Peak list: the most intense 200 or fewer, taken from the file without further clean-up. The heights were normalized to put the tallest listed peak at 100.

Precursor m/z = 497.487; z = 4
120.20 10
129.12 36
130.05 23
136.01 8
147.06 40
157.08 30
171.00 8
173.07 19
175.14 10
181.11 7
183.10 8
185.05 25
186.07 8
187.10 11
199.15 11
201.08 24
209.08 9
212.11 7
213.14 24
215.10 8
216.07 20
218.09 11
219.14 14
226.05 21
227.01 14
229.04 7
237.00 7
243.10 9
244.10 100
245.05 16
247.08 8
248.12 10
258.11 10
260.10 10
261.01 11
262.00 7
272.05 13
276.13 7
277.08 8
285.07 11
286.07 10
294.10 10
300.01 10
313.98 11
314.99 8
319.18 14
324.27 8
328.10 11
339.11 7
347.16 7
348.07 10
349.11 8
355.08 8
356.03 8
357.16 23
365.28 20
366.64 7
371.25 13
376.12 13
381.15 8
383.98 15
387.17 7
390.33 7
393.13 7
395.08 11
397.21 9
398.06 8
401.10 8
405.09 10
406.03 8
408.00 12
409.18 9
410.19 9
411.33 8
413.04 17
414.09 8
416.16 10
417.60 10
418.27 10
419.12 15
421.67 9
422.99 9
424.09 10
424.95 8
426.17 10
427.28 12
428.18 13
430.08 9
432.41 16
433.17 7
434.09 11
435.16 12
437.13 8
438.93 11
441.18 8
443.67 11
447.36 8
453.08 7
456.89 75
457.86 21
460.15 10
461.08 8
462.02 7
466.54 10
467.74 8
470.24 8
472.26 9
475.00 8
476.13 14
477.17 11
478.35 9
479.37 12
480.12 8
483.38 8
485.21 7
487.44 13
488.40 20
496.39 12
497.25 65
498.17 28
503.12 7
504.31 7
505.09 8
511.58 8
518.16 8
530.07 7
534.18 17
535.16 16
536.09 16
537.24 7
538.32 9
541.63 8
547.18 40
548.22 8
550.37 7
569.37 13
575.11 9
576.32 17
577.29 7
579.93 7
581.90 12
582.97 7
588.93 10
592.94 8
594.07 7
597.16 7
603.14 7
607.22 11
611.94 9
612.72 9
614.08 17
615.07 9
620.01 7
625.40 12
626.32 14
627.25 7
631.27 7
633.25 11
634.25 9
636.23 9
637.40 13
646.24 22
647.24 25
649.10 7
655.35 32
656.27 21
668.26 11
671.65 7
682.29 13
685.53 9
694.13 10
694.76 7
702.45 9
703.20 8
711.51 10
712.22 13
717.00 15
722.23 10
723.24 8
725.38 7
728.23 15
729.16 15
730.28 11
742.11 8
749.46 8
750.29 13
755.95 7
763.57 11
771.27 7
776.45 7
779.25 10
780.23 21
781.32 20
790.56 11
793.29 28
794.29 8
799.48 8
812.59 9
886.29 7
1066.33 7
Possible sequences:
#1 [Acetyl]-DKYVLM[Oxidation]LLC[Carbamidomethyl]DAVPS[Phospho]PK 75%
#2 [Acetyl]-DKY[Phospho]VLM[Oxidation]LLC[Carbamidomethyl]DAVPSPK 25%
Observed mass: 1985.919 Da
Ions assigned, taking the likeliest candidate: 129.12 y1-18, 136.01 immonium Y, 147.06 y1, 157.08 y3-98^2+, 244.10 y2, 258.11 a2, 393.13 y3-18, 410.19 y4-98, 607.22 y5, 655.35 b10^2+, 793.29 y7, 794.29 y7 13C, 1066.33 y9

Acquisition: The sample originates from Mus musculus. The mass spectrometer was Orbitrap Fusion Lumos. Fragment m/z values are accurate only to about 0.5.